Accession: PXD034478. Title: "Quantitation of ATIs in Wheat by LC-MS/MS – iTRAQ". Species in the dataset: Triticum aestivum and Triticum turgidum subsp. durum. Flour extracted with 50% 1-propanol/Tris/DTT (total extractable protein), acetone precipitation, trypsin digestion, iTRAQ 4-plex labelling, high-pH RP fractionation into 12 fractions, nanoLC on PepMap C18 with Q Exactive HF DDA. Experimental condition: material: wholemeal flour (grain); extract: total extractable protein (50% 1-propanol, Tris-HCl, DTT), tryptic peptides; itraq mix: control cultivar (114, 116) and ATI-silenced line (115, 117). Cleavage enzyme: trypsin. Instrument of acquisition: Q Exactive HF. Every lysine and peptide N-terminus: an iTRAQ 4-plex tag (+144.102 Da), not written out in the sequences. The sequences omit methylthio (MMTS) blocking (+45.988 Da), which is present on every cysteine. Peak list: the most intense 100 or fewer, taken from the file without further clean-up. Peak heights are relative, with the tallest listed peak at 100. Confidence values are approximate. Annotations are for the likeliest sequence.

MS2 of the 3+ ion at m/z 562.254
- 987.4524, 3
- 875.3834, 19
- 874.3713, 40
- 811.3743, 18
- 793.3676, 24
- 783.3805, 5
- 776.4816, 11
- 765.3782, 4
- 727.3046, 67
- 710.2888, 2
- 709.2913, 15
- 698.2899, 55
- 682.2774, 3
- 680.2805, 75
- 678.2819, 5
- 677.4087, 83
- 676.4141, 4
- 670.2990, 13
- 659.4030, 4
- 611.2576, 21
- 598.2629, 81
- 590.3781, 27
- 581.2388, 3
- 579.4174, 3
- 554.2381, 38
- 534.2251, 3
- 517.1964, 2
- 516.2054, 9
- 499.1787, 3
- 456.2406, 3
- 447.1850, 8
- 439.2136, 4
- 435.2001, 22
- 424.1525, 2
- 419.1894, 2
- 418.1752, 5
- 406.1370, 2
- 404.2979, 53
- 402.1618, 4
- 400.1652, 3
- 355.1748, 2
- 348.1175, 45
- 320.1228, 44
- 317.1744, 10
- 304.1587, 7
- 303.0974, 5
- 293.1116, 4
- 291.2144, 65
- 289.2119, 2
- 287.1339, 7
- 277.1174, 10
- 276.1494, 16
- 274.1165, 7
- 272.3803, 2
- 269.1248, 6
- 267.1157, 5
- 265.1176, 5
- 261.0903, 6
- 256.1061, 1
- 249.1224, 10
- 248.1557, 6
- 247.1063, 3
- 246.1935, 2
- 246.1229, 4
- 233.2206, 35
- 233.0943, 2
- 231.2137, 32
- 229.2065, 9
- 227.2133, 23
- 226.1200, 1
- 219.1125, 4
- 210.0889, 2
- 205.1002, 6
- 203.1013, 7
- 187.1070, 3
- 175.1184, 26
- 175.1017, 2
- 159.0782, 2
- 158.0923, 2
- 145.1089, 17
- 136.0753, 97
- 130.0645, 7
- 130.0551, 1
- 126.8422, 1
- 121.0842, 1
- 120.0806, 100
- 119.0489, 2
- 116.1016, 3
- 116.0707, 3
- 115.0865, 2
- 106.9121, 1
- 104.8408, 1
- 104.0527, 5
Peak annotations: 175.1184 y1 +R; 304.1587 y2 +E; 435.2001 y3 +M; 598.2629 y4 +Y; 727.3046 y5 +E; 874.3713 y6 +F; 987.4524 y7 +L; 276.1494 b1 +M; 439.2136 b2 +Y; 554.2381 b3 +D; 611.2576 b4 +G; 698.2899 b5 +S; 811.3743 b6 +L; 158.0923 y1-NH3; 287.1339 y2-NH3; 418.1752 y3-NH3; 581.2388 y4-NH3; 709.2913 y5-H2O; 680.2805 b5-H2O; 793.3676 b6-H2O; 248.1557 a1; 670.2990 a5; 783.3805 a6; 233.0943 int. ME-CO; 249.1224 int. FE-CO; 261.0903 int. ME; 265.1176 int. EY-CO; 277.1174 int. FE; 293.1116 int. EY; 424.1525 int. EYM; 104.0527 imm(M); 120.0806 imm(F); 136.0753 imm(Y); 145.1089 whole tag; 116.1016 reporter; 121.0842 imm(F) isotope; 710.2888 y5-H2O isotope
Peptide call: MYDGSLFEYMER (99%)
Mods: only the fixed ones; Molecular formula: C72[13C]3H109N16[15N]O23S2; Monoisotopic mass: 1683.7395 Da; Explained intensity: 58%; Cleavages seen: 11 of 11; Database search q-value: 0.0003; Measured neutral mass: 1683.740 Da; Order not shown by the fragments: none